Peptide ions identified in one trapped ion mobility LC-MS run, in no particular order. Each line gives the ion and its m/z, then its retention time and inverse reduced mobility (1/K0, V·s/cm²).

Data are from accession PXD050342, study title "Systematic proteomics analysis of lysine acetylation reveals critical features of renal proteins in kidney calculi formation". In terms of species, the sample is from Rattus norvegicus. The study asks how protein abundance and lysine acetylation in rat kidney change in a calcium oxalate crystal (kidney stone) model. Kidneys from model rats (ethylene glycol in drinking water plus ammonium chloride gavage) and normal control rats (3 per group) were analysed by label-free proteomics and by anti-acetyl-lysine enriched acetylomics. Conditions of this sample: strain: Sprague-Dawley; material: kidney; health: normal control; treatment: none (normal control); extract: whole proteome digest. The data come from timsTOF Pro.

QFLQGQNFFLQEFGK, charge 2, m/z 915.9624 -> 1/K0 1.160, RT 79.4 min
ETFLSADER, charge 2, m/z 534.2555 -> 1/K0 0.876, RT 26.7 min
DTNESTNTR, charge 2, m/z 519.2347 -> 1/K0 0.842, RT 5.6 min
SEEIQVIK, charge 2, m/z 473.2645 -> 1/K0 0.825, RT 26.6 min
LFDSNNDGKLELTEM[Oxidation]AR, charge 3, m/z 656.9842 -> 1/K0 0.957, RT 40.5 min
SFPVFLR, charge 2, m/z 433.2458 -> 1/K0 0.803, RT 60.9 min
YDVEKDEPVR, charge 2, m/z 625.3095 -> 1/K0 0.958, RT 14.1 min
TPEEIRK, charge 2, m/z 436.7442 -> 1/K0 0.801, RT 6.5 min
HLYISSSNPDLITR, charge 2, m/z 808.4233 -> 1/K0 1.101, RT 39.5 min
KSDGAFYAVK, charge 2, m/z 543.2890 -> 1/K0 0.915, RT 17.1 min
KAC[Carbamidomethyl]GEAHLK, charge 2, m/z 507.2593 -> 1/K0 0.844, RT 5.9 min
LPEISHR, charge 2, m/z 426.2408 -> 1/K0 0.789, RT 12.7 min
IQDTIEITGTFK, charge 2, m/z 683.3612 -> 1/K0 1.000, RT 52.3 min
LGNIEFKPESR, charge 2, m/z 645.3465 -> 1/K0 0.989, RT 28.8 min
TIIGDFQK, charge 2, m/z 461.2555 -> 1/K0 0.815, RT 34.6 min
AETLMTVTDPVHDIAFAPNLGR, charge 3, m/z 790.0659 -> 1/K0 0.966, RT 77.2 min
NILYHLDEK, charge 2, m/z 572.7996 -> 1/K0 0.936, RT 29.3 min
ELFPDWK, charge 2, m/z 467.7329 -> 1/K0 0.793, RT 56.9 min
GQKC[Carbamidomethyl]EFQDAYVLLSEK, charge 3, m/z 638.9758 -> 1/K0 0.913, RT 55.9 min
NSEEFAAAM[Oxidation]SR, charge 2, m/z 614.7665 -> 1/K0 0.917, RT 23.9 min
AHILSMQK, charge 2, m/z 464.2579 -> 1/K0 0.833, RT 13.3 min
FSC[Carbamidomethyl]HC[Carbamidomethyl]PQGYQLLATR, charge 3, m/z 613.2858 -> 1/K0 0.882, RT 38.0 min
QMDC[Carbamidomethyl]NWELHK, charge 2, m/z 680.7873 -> 1/K0 0.990, RT 24.3 min
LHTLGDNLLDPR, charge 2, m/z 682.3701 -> 1/K0 1.028, RT 44.0 min
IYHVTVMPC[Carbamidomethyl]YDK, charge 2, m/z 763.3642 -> 1/K0 1.063, RT 38.0 min
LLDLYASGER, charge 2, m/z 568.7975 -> 1/K0 0.903, RT 43.0 min
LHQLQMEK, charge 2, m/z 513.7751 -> 1/K0 0.880, RT 11.6 min
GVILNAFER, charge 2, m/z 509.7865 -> 1/K0 0.867, RT 49.8 min
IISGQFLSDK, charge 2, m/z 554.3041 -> 1/K0 0.904, RT 39.2 min
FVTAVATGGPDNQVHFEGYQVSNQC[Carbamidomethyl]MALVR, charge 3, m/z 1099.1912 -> 1/K0 1.167, RT 65.4 min
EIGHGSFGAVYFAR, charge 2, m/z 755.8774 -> 1/K0 1.046, RT 47.6 min
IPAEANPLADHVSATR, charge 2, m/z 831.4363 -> 1/K0 1.106, RT 33.1 min
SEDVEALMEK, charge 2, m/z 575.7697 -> 1/K0 0.886, RT 31.6 min
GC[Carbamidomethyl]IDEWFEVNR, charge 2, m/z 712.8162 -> 1/K0 0.978, RT 63.5 min
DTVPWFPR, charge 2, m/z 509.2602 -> 1/K0 0.851, RT 67.9 min
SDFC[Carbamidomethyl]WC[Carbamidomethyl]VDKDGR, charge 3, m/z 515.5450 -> 1/K0 0.806, RT 35.0 min
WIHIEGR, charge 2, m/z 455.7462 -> 1/K0 0.839, RT 24.6 min
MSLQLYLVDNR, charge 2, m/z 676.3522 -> 1/K0 0.991, RT 67.2 min
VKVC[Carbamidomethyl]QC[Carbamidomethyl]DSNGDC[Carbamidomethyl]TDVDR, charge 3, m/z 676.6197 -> 1/K0 0.908, RT 9.5 min
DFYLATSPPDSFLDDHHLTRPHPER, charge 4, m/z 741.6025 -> 1/K0 0.946, RT 55.9 min
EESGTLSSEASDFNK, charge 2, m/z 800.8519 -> 1/K0 1.037, RT 26.2 min
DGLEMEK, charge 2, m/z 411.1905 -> 1/K0 0.773, RT 15.5 min
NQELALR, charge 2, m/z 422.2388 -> 1/K0 0.801, RT 18.8 min